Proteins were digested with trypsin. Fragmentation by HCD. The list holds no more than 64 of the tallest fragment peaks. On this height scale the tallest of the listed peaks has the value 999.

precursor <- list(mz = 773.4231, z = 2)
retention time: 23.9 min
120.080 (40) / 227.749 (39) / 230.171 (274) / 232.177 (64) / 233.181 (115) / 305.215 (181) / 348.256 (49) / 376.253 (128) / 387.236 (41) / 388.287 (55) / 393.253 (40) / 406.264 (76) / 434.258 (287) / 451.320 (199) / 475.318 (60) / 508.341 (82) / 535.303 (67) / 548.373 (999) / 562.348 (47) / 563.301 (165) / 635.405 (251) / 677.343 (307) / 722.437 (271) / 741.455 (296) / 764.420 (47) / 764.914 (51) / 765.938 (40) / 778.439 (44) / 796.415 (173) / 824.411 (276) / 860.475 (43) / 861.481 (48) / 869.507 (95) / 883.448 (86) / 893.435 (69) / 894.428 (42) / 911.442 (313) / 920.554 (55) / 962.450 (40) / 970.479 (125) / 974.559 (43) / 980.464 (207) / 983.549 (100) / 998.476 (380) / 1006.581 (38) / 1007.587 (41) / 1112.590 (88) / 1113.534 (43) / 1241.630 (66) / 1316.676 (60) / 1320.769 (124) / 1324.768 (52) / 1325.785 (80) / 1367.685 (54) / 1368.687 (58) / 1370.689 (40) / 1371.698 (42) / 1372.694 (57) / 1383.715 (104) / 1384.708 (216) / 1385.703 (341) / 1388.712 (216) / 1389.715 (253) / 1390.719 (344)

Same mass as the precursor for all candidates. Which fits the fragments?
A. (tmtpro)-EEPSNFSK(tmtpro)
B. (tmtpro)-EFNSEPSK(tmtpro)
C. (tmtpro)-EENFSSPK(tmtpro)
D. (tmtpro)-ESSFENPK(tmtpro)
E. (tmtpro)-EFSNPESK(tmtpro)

Chosen: C ((tmtpro)-EENFSSPK(tmtpro)). Looking at matched b and y ions, we get 5 for A, 5 for B, 13 for C, 5 for D and 3 for E.

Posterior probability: 99%
Peak assignments:
y1 +K(tmtpro)	451.32
y2 +P	548.37
y3 +S	635.41
y4 +S	722.44
y5 +F	869.51
y6 +N	983.55
y7 +E	1112.59
b1 +(tmtpro)-E	434.26
b2 +E	563.30
b3 +N	677.34
b4 +F	824.41
b5 +S	911.44
b6 +S	998.48
b5-H2O	893.44
b6-H2O	980.46
a1	406.26
a2	535.30
a4	796.42
a5	883.45
a6	970.48
p-H2O 2+	764.42
p-NH3 2+	764.91
Imm-F	120.08
whole tag	305.22